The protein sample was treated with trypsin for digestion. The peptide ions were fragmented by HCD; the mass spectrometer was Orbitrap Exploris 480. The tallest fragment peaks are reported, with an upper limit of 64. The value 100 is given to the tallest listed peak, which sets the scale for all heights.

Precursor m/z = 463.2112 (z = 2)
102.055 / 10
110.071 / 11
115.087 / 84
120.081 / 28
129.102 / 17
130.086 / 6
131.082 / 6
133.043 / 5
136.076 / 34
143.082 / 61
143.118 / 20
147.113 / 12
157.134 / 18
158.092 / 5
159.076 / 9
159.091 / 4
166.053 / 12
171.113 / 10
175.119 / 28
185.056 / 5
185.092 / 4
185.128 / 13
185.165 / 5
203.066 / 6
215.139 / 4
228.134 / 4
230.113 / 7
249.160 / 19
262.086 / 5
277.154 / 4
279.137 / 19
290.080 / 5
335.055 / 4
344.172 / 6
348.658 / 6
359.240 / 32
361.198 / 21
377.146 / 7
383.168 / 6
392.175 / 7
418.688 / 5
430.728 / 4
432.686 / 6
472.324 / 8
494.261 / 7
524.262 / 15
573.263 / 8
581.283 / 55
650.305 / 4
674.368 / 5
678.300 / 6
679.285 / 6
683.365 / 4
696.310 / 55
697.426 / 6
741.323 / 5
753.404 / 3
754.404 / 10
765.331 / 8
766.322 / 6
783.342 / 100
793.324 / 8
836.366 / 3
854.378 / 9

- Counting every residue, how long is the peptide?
  8 amino acid residues.

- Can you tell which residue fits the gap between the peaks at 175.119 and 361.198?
  The spacing of 186.079 matches tryptophan (W), whose residue mass is 186.079.

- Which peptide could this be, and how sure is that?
  AASDGYWR (0.99)

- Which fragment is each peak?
  115.087 (a2), 131.082 (internal AS-CO), 136.076 (Imm-Y), 143.082 (b2), 158.092 (y1-NH3), 159.076 (internal AS), 159.091 (Imm-W), 175.119 (y1), 185.056 (internal SD-H2O), 203.066 (internal SD), 230.113 (b3), 344.172 (y2-NH3), 348.658 (y5^2), 361.198 (y2), 383.168 (y6-H2O^2), 392.175 (y6^2), 418.688 (y7-H2O^2), 524.262 (y3), 581.283 (y4), 678.300 (y5-H2O), 679.285 (y5-NH3), 696.310 (y5), 765.331 (y6-H2O), 766.322 (y6-NH3), 783.342 (y6), 836.366 (y7-H2O), 854.378 (y7)

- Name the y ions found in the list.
  y1, y2, y3, y4, y5, y6 and y7.

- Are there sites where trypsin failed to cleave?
  There are none.

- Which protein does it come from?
  Calcium-binding protein (FRZ02_15190, A0ABY3GZC1, Streptomyces albidoflavus), residues 257 to 264; number of other genes with the same peptide: 1.

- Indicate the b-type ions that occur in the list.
  b2 and b3.